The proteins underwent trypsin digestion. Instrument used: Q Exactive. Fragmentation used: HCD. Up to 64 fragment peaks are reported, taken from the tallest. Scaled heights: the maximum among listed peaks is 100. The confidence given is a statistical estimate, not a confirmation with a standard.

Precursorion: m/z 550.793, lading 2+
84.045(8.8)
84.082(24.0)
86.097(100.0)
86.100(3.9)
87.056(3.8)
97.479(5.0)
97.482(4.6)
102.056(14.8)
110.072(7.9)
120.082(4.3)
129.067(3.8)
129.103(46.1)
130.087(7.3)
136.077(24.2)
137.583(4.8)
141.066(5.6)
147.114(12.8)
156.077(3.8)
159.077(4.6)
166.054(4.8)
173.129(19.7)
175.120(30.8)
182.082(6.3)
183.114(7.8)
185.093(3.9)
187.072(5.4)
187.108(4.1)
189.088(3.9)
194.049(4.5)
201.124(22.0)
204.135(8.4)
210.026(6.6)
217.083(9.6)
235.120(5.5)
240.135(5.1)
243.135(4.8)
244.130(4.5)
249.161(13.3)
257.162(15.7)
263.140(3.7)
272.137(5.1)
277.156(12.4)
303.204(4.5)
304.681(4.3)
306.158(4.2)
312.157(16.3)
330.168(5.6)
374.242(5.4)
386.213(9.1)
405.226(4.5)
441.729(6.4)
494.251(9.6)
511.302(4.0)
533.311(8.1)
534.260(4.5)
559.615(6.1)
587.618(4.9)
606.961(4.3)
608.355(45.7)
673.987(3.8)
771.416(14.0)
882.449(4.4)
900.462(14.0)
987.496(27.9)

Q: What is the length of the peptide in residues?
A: 10 residues.

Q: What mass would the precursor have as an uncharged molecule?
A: The m/z less the proton mass (1.00728), all multiplied by 2, is 1099.571 Da.

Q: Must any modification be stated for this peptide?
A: None to report.

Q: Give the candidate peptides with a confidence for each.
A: ISEYPHAVGK
P(correct): 99%

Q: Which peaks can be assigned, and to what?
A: imm. E-H2O (84.045); imm. K-NH3 (84.082); imm. L/I (86.097); imm. E (102.056); imm. H (110.072); y1-H2O (129.103); y1-NH3 (130.087); imm. Y (136.077); y1 (147.114); a2 (173.129); b2-H2O (183.114); y2-NH3 (187.108); int(SE-CO) (189.088); b2 (201.124); y2 (204.135); int(SE) (217.083); int(PH) (235.120); y3 (303.204); y6(2+) (304.681); int(PHA) (306.158); b3-H2O (312.157); b3 (330.168); y4 (374.242); y7(2+) (386.213); int(PHAV) (405.226); y8-H2O(2+) (441.729); y9(2+) (494.251); y5 (511.302); y6 (608.355); y7 (771.416); y8-H2O (882.449); y8 (900.462); y9 (987.496)

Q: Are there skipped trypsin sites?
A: Zero.